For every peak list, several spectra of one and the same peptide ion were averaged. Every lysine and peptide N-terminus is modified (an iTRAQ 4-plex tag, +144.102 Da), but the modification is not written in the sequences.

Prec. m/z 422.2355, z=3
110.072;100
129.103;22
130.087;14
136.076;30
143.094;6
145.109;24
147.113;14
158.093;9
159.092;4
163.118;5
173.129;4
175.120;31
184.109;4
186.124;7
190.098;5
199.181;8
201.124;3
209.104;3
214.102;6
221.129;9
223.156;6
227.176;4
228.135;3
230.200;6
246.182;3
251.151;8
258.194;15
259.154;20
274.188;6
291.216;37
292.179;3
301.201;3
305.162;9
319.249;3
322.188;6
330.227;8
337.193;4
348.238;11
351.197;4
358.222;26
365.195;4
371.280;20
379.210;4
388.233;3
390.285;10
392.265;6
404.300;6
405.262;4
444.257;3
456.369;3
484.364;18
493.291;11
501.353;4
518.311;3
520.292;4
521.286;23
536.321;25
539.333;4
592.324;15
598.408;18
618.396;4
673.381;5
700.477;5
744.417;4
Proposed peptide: NVYAHLTFR (confidence 0.99)
Modified residues: only the fixed ones | Calculated monoisotopic mass: 1263.6846 Da | Matched intensity: 54% | Backbone bonds with an ion: 7 of 8
Annotated peaks: 110.072 -> immonium H, 136.076 -> immonium Y, 145.109 -> tag ion, 158.093 -> y_1-NH3, 175.120 -> y_1, 209.104 -> AH internal, 223.156 -> HL-CO internal, 251.151 -> HL internal, 259.154 -> b_1, 305.162 -> y_2-NH3, 322.188 -> y_2, 330.227 -> a_2, 337.193 -> y_5++, 358.222 -> b_2, 365.195 -> b_5++, 493.291 -> a_3, 518.311 -> y_4-H2O, 521.286 -> b_3, 536.321 -> y_4, 592.324 -> b_4, 673.381 -> y_5, 744.417 -> y_6

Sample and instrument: The biological material was derived from Plasmodium falciparum. Fragmented by HCD.